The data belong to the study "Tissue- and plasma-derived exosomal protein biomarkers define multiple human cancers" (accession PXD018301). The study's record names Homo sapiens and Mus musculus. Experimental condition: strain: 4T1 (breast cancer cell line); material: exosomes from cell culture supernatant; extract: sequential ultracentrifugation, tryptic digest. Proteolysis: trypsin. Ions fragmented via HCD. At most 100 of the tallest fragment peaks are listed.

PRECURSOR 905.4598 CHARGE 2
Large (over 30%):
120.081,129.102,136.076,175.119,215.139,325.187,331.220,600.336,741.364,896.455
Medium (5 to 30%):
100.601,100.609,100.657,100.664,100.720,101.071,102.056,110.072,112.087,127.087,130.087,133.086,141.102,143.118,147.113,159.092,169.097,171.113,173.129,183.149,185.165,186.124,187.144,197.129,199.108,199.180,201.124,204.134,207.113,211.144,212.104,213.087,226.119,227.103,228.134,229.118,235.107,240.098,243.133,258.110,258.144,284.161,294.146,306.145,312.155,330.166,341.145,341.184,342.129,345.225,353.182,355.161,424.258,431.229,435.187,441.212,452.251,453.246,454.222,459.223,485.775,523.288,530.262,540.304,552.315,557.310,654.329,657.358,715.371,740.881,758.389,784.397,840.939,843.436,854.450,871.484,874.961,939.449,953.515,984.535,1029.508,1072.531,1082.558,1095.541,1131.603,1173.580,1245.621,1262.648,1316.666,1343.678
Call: EISFAYEVLS(fo)NPEKR, possible
Measured neutral mass: 1808.905 Da
Interpreted peaks: y1 = 175.12 | precursor-H2O²⁺ = 896.46 | Imm-F = 120.08 | a2 = 215.14 | Imm-Y = 136.08 | y6-NH3 = 741.36 | b3-H2O = 312.16 | y14²⁺ = 840.94 | y7-NH3 = 854.45 | y13²⁺ = 784.40 | y10-NH3 = 1245.62 | b2 = 243.13 | y8-NH3 = 953.52 | y8²⁺ = 485.78 | b4-H2O = 459.22 | b5-H2O = 530.26 | b3 = 330.17 | y9-NH3 = 1082.56 | Imm-R-NH3 = 112.09 | y11-NH3 = 1316.67 | a1 = 102.06 | int. SFA = 306.15 | int. NPE = 341.15 | y10 = 1262.65 | b8 = 939.45 | y6 = 758.39 | y7 = 871.48 | y12²⁺ = 740.88